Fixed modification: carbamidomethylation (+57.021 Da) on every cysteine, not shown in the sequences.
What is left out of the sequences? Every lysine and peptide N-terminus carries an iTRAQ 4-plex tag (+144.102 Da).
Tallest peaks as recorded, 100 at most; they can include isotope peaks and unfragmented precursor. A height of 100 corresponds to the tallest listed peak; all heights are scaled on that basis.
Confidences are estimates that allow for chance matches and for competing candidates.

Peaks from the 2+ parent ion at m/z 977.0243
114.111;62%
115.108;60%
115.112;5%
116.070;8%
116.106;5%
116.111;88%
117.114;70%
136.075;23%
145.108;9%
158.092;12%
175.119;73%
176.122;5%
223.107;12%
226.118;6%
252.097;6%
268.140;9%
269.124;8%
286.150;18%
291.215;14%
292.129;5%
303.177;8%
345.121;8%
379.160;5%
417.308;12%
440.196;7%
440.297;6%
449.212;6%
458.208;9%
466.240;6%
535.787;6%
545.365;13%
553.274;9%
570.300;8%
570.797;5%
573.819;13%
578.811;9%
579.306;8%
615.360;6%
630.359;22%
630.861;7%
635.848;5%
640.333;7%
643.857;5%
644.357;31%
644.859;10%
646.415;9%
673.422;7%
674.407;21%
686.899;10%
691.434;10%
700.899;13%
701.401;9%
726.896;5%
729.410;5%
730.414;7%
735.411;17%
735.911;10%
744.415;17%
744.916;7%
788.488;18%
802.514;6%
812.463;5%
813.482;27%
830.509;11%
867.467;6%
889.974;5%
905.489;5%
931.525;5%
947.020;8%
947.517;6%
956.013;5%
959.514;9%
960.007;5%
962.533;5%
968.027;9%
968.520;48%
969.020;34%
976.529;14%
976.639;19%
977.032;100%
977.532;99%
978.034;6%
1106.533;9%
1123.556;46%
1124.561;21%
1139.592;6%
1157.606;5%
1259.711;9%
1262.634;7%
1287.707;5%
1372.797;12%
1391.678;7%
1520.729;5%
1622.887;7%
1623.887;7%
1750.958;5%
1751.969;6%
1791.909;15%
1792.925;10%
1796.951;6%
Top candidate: KQERPCSLLSYQR
Confidence: fairly high
Mods: only the fixed ones
Molecular formula: C78[13C]6H141N25[15N]2O24S
Calculated mass: 1952.0505 Da
Cleavages seen: 9 of 12
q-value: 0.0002
Organism: Mus musculus
Precursor neutral mass: 1952.034 Da
Order not shown by the fragments: P5-L8
Interpreted peaks: 175.119 -> y1 | 303.177 -> y2 | 466.240 -> y3 | 553.274 -> y4 | 1123.556 -> y9 | 640.333 -> y10++ | 417.308 -> b1 | 545.365 -> b2 | 674.407 -> b3 | 830.509 -> b4 | 1287.707 -> b8 | 644.357 -> b8++ | 700.899 -> b9++ | 744.415 -> b10++ | 889.974 -> b12++ | 158.092 -> y1-NH3 | 286.150 -> y2-NH3 | 449.212 -> y3-NH3 | 1106.533 -> y9-NH3 | 1262.634 -> y10-NH3 | 1391.678 -> y11-NH3 | 813.482 -> b4-NH3 | 535.787 -> b6-NH3++ | 1157.606 -> b7-NH3 | 578.811 -> b7-H2O++ | 635.848 -> b8-NH3++ | 735.411 -> b10-H2O++ | 646.415 -> a3 | 802.514 -> a4 | 1259.711 -> a8 | 968.027 -> precursor-H2O++ | 968.520 -> precursor-NH3++ | 977.032 -> precursor++ | 292.129 -> internal-YQ | 345.121 -> internal-PCS | 379.160 -> internal-SYQ | 458.208 -> internal-PCSL | 136.075 -> imm Y | 145.108 -> intact tag | 114.111 -> reporter | 115.108 -> reporter | 115.112 -> reporter | 116.106 -> reporter | 116.111 -> reporter | 117.114 -> reporter | 176.122 -> y1 isotope | 644.859 -> b8++ isotope | 701.401 -> b9++ isotope | 735.911 -> b10-H2O++ isotope | 744.916 -> b10++ isotope | 969.020 -> precursor-NH3++ isotope | 977.532 -> precursor++ isotope | 978.034 -> precursor++ 2nd isotope | 1124.561 -> y9 isotope

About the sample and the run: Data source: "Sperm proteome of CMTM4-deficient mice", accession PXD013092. Sample from Mus musculus. The sample: material: sperm; itraq mix: Cmtm4 knockout and wild type. Digestion of the proteins employed trypsin. The measurements were made on Q Exactive.